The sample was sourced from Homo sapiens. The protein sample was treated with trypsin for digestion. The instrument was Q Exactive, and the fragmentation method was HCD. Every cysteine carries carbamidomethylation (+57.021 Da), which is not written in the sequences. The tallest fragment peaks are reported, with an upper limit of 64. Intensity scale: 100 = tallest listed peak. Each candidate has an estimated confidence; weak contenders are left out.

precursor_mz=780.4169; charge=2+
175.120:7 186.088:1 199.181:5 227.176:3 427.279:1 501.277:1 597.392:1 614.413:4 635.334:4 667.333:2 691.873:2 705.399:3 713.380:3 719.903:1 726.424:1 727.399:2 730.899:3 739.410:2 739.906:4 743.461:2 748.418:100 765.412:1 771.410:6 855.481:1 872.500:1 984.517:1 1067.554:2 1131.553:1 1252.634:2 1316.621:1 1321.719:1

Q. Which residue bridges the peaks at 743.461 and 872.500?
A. Difference 129.039, in line with glutamate (E) (residue mass 129.043).

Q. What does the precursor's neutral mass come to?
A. Neutral mass = 2 × (m/z − 1.00728) = 1558.819 Da.

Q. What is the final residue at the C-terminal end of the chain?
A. Arginine [R].

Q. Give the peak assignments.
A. 748.418 (precursor-CH4SO++) | 175.120 (y1) | 771.410 (precursor-H2O++) | 199.181 (a2) | 635.334 (y11-CH4SO++) | 614.413 (y5) | 227.176 (b2) | 667.333 (y11++) | 743.461 (y6) | 1321.719 (b12-CH4SO) | 984.517 (y8-NH3) | 726.424 (y6-NH3) | 872.500 (y7) | 427.279 (y3-NH3) | 597.392 (y5-NH3) | 501.277 (y8++) | 855.481 (y7-NH3) | 1316.621 (y11-NH3) | 1131.553 (y9-NH3)

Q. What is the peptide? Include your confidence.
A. LLGQM(+15.99)EEEGILRR
Posterior probability: 99%
Runners-up: nothing close

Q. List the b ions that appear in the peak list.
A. b2.

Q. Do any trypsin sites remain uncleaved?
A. 1, located after R12.